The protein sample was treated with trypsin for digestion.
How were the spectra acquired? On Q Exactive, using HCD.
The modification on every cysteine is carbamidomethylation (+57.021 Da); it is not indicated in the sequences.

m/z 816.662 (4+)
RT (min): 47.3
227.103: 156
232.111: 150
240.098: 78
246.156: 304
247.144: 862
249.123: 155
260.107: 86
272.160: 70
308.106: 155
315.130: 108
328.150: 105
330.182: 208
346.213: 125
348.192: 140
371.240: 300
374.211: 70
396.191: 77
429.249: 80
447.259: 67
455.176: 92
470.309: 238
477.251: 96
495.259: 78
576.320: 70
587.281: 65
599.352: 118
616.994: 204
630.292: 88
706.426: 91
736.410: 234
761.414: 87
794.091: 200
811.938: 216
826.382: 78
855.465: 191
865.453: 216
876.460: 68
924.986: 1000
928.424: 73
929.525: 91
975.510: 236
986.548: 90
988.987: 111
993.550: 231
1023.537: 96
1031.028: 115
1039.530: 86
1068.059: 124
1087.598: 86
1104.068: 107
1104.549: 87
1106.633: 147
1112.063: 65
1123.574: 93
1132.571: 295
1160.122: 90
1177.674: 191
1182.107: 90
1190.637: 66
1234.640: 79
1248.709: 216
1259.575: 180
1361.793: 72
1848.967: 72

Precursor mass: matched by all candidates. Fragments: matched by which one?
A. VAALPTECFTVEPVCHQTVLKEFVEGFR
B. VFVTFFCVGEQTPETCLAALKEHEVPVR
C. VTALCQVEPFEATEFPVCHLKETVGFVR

VFVTFFCVGEQTPETCLAALKEHEVPVR, listed as B. Matched b and y ions: 3 for A, 23 for B and 2 for C.

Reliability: 99%
Peak identities:
227.10: internal-PE
232.11: internal-CV-CO
247.14: b2
249.12: internal-TF
260.11: internal-CV
308.11: internal-FC
315.13: internal-GEQ
328.15: internal-TPE
330.18: internal-FVT-H2O
346.21: b3
348.19: internal-FVT
371.24: y3
396.19: internal-TFF
429.25: b4-H2O
447.26: b4
455.18: internal-FFC
470.31: y4
495.26: internal-FVTF
576.32: b5-H2O
599.35: y5
616.99: y16+++
736.41: y6
761.41: y13++
811.94: y14++
865.45: y7
876.46: y15++
924.99: y16++
975.51: y17++
993.55: y8
1031.03: y18-NH3++
1104.07: y19++
1106.63: y9
1123.57: y20-H2O++
1132.57: y20++
1177.67: y10
1182.11: y21++
1248.71: y11
1361.79: y12
1848.97: y16